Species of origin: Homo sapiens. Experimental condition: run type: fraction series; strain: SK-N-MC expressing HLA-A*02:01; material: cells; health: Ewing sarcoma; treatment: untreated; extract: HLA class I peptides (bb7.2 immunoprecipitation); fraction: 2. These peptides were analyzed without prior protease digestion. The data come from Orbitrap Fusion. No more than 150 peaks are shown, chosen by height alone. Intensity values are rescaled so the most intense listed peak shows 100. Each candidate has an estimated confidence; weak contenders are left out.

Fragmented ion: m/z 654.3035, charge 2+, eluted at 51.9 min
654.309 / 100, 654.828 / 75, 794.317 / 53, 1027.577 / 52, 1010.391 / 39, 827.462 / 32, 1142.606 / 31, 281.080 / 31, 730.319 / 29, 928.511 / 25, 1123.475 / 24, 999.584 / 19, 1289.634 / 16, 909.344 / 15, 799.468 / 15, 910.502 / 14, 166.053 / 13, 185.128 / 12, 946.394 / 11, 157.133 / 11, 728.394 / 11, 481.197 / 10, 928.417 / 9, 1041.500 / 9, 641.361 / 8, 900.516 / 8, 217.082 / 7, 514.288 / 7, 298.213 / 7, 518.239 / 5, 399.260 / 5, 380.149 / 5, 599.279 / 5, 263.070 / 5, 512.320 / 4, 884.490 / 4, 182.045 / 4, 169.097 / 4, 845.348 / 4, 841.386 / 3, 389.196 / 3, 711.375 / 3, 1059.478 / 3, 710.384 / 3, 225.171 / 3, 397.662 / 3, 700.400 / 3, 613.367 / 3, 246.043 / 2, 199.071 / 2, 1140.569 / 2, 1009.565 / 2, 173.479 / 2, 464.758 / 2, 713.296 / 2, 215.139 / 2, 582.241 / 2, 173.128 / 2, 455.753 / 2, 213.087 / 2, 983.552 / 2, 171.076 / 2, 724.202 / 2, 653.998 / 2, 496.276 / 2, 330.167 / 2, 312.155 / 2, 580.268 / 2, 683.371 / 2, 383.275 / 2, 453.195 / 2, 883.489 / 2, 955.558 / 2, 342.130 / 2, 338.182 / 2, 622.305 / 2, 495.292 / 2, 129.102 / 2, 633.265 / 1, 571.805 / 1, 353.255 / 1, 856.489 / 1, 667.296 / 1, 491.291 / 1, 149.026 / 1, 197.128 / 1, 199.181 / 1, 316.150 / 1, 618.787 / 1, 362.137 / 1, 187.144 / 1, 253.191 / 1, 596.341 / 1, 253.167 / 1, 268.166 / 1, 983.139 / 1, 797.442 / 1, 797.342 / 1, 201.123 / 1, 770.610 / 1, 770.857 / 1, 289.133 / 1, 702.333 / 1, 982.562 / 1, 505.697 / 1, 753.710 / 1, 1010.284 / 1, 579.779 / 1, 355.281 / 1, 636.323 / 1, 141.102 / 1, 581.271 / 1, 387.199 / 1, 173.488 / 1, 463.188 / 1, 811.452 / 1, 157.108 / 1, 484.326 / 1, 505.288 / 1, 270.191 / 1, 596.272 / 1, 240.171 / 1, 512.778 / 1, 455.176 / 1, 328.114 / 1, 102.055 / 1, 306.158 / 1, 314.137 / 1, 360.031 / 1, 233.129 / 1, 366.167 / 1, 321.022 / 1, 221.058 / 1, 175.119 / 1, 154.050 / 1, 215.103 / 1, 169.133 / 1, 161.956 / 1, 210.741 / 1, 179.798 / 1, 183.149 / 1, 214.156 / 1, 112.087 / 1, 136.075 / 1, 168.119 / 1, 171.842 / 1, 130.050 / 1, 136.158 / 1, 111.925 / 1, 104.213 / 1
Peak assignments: 102.055 = imm(E); 112.087 = imm(R-NH3); 157.133 = a2; 185.128 = b2; 289.133 = y2-NH3; 298.213 = b3; 306.158 = y2; 312.155 = ITD-H2O internal; 314.137 = TDP internal; 328.114 = DPD internal; 330.167 = ITD internal; 342.130 = PDE internal; 389.196 = y3-CH4SO; 397.662 = y6++; 399.260 = b4; 453.195 = y3; 455.176 = y7++; 496.276 = b5-H2O; 505.697 = y8++; 514.288 = b5; 518.239 = y4-CH4SO; 579.779 = b10++; 582.241 = y4; 618.787 = y10++; 622.305 = prec-CH4SO++; 633.265 = y5-CH4SO; 730.319 = y6-CH4SO; 794.317 = y6; 845.348 = y7-CH4SO; 909.344 = y7; 946.394 = y8-CH4SO; 1010.391 = y8; 1059.478 = y9-CH4SO; 1123.475 = y9
Likeliest peptide: ALITDPDEM[+15.9949]RM, 0.85; or ALITDPDEMRM[+15.9949], 0.15
Positional isomers that this scan does not fully resolve.
Formula: C53H90N14O20S2
Theoretical neutral mass: 1306.5897 Da
Share of listed intensity explained: 29%
Bond coverage: 9 of 10
From protein: Protein fem-1 homolog A (FEM1A, Q9BSK4)
Organism: Homo sapiens
Precursor neutral mass: 1306.592 Da